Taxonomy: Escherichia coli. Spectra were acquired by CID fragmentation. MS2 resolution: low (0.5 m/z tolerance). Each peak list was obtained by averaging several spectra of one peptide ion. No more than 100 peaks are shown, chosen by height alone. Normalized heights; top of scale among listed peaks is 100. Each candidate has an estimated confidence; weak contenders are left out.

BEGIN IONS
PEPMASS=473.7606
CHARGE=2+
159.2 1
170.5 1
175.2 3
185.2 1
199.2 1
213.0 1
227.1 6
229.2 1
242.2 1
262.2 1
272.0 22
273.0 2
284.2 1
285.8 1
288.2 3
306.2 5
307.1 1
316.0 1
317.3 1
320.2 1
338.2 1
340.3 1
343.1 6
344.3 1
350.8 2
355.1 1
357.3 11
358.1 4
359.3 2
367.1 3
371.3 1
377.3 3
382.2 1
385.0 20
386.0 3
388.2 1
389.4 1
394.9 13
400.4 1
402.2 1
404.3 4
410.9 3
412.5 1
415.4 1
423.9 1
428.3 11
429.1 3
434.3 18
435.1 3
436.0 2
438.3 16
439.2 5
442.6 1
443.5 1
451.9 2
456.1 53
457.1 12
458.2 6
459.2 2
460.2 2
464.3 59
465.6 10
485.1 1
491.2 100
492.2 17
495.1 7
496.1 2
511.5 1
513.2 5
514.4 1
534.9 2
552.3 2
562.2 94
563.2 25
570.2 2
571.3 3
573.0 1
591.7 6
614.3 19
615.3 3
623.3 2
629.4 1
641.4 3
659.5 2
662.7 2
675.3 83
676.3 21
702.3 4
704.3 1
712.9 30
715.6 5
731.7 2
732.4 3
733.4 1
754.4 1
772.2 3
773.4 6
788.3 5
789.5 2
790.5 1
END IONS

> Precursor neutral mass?
945.507 Da, which is the difference m/z − 1.00728 multiplied by 2.

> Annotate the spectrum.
[(175.2, "y1 +R"), (306.2, "y2 +M"), (377.3, "y3 +A"), (434.3, "y4 +G"), (491.2, "y5 +G"), (562.2, "y6 +A"), (675.3, "y7 +I"), (788.3, "y8 +I"), (394.9, "y8²⁺"), (272.0, "b3 +TGI"), (385.0, "b4 +I"), (456.1, "b5 +A"), (513.2, "b6 +G"), (641.4, "b8 +GA"), (772.2, "b9 +M"), (367.1, "b4-H2O"), (438.3, "b5-H2O"), (495.1, "b6-H2O"), (357.3, "a4"), (428.3, "a5"), (464.3, "precursor-H2O²⁺"), (465.6, "precursor-NH3²⁺"), (386.0, "b4 13C"), (435.1, "y4 13C"), (439.2, "b5-H2O 13C"), (457.1, "b5 13C"), (492.2, "y5 13C"), (496.1, "b6-H2O 13C"), (563.2, "y6 13C"), (676.3, "y7 13C")]

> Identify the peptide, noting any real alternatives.
TGIIAGGAMR
P(correct): 99%

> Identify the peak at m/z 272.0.
Peak at m/z 272.0, assigned b3: the first 3 residues (TGI), charge 1+.